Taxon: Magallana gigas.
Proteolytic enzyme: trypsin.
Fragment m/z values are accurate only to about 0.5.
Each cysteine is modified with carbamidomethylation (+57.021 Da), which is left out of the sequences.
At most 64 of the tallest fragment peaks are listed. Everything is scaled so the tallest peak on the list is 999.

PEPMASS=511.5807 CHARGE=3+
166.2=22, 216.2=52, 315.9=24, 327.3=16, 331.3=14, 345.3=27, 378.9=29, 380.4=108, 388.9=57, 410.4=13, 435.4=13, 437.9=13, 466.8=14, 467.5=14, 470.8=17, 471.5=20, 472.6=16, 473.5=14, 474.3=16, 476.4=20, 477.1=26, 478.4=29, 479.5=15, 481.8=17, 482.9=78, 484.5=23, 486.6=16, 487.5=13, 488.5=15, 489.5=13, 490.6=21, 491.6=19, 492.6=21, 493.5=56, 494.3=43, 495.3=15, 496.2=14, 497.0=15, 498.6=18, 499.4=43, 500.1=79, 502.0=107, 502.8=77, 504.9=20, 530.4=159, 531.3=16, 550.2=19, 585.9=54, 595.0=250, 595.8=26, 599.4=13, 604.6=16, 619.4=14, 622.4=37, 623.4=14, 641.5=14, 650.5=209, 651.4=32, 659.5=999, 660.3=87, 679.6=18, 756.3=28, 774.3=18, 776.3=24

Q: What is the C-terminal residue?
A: That is arginine (R).

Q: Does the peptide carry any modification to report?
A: No, none to report.

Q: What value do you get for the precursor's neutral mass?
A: Applying (m/z − 1.00728) × 3 yields 1531.720 Da.

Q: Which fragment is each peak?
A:
166.2 → y2++
380.4 → y6++
530.4 → y10++
595.0 → y11++
216.2 → b2+
345.3 → b3+
650.5 → y12-H2O++
502.0 → b10++ or y9++
659.5 → y12++ or b7+

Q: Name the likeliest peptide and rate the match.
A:
1) SKEEGGADEVAERR	high

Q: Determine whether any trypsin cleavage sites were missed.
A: Number missed: 2, directly after K2 and R13.

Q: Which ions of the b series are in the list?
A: b2 and b3.

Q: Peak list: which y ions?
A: y2, y6, y10 and y11.